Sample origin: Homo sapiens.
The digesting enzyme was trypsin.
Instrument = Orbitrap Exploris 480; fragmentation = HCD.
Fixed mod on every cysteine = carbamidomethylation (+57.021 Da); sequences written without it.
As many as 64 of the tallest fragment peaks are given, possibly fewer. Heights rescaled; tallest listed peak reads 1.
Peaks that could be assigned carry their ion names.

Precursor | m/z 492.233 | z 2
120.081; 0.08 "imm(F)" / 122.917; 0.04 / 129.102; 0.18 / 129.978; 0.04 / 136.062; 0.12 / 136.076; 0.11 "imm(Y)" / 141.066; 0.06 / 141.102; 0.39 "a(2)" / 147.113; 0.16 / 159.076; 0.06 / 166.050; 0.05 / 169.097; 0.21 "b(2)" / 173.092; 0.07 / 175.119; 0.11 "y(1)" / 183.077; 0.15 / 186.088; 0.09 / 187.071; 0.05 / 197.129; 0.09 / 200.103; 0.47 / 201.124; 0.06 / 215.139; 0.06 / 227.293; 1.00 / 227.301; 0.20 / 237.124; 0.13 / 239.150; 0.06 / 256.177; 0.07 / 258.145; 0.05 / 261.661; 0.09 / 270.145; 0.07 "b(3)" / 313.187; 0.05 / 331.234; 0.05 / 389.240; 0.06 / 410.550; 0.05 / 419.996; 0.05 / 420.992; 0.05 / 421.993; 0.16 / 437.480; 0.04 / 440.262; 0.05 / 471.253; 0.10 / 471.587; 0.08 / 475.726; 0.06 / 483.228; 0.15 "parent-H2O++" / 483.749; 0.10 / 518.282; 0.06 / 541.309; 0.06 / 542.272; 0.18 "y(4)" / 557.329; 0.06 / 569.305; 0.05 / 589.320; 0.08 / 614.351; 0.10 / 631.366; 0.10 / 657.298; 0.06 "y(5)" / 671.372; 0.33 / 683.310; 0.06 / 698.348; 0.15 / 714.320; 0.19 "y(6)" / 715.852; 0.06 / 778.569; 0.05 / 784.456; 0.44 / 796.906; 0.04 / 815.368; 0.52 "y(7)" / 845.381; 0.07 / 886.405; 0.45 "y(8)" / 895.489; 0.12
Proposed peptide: PATGDFGYR (99%)
PTMs: none; Share of listed intensity explained: 29%; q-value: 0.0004